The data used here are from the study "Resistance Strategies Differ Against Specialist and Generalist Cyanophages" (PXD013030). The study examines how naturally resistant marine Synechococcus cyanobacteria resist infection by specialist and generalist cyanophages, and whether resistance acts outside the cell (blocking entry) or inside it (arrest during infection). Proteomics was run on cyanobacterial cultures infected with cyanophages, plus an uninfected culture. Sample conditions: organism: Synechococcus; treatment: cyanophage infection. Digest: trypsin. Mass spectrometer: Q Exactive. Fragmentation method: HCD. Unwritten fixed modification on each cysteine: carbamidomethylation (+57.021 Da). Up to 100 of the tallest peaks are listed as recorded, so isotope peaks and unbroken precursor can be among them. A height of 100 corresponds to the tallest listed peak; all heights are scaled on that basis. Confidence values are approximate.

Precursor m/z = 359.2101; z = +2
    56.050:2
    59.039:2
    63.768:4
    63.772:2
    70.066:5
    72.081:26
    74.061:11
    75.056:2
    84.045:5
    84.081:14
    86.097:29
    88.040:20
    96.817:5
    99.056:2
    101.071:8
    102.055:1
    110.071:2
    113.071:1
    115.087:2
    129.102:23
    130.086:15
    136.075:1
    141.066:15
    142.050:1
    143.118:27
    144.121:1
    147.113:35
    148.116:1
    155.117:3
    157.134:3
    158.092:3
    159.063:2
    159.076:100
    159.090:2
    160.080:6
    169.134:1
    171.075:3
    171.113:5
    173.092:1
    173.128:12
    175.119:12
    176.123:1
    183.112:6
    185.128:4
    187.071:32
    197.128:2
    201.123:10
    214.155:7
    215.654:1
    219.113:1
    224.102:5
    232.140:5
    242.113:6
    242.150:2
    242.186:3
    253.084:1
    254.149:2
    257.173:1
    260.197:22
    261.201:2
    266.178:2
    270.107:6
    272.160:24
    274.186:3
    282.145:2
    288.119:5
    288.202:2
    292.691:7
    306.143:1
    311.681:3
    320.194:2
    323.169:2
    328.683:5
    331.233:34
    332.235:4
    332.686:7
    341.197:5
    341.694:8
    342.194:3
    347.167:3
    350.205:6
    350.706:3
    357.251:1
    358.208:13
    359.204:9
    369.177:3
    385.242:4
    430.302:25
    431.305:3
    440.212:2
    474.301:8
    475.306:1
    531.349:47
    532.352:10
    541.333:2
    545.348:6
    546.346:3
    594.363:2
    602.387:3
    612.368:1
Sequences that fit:
  DATVALK [99%]
Formula: C31H56N8O11
Monoisotopic mass: 716.4069 Da
Error: -1.7 ppm
Share of listed intensity explained: 75%
Bonds covered: 6 of 6
Precursor neutral mass: 716.406 Da
Stretches of unproven order: none
Matched peaks:
y1	147.11
y2	260.20
y3	331.23
y4	430.30
y4 2+	215.65
y5	531.35
y5 2+	266.18
y6	602.39
b2	187.07
b3	288.12
y1-H2O	129.10
y1-NH3	130.09
y2-H2O	242.19
y5-H2O 2+	257.17
y6-H2O 2+	292.69
b3-H2O	270.11
b4-H2O	369.18
b5-H2O	440.21
a1	88.04
a2	159.08
precursor-H2O 2+	350.21
int(VA-CO)	143.12
int(AL-CO)	157.13
int(VA)	171.11
int(AT)	173.09
int(TV-CO)	173.13
int(TV-H2O)	183.11
int(AL)	185.13
int(TV)	201.12
int(ATV-H2O)	254.15
int(ATV)	272.16
int(TVAL)	385.24
immonium V	72.08
immonium T	74.06
immonium K-NH3	84.08
immonium L/I	86.10
int(VA-CO) isotope	144.12
y1 isotope	148.12
a2 isotope	160.08
y2 isotope	261.20
y3 isotope	332.24
precursor-H2O 2+ isotope	350.71
y4 isotope	431.31
y5 isotope	532.35